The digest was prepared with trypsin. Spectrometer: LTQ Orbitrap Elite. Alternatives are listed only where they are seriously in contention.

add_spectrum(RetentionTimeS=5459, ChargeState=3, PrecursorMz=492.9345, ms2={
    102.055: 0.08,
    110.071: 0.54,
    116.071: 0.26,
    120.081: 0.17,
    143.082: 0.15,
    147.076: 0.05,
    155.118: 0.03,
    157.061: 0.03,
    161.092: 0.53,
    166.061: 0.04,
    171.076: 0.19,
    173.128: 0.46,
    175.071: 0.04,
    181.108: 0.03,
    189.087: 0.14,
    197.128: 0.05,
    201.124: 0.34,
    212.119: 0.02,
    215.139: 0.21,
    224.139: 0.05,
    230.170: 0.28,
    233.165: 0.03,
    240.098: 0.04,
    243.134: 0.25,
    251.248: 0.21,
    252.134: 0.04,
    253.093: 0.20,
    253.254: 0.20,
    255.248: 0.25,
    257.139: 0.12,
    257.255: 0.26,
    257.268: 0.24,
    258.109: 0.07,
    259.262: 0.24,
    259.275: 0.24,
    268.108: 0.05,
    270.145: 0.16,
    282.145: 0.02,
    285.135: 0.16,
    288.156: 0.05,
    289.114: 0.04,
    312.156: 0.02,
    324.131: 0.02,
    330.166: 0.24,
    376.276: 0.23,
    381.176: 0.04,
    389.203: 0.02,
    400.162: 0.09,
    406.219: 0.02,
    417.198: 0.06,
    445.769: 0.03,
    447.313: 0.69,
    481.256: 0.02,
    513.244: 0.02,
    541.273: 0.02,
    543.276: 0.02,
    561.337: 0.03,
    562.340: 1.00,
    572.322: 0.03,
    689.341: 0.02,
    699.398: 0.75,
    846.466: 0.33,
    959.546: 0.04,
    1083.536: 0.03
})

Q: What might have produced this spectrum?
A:
1) TSSLEIFHDAK[TMT6plex] [firm]

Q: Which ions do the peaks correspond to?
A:
* 102.055 = imm. E
* 110.071 = imm. H
* 120.081 = imm. F
* 147.076 = internal SS-CO
* 157.061 = internal SS-H2O
* 161.092 = a2+
* 171.076 = b2-H2O+
* 173.128 = internal SL-CO
* 175.071 = internal SS
* 189.087 = b2+
* 201.124 = internal SL
* 215.139 = internal LE-CO
* 230.170 = whole tag
* 243.134 = internal LE
* 253.093 = internal HD
* 257.139 = internal FH-CO
* 258.109 = b3-H2O+
* 270.145 = internal SSL-H2O
* 285.135 = internal FH
* 288.156 = internal SSL
* 312.156 = internal SLE-H2O
* 324.131 = internal HDA
* 330.166 = internal SLE
* 376.276 = y1+
* 389.203 = b4+
* 400.162 = internal FHD
* 417.198 = internal SSLE
* 447.313 = y2+
* 513.244 = internal IFHD
* 562.340 = y3+
* 699.398 = y4+
* 846.466 = y5+
* 959.546 = y6+

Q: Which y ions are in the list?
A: y1, y2, y3, y4, y5 and y6.

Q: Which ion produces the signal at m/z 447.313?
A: m/z 447.313 = y2+; the last 2 residues (AK), charge 1+.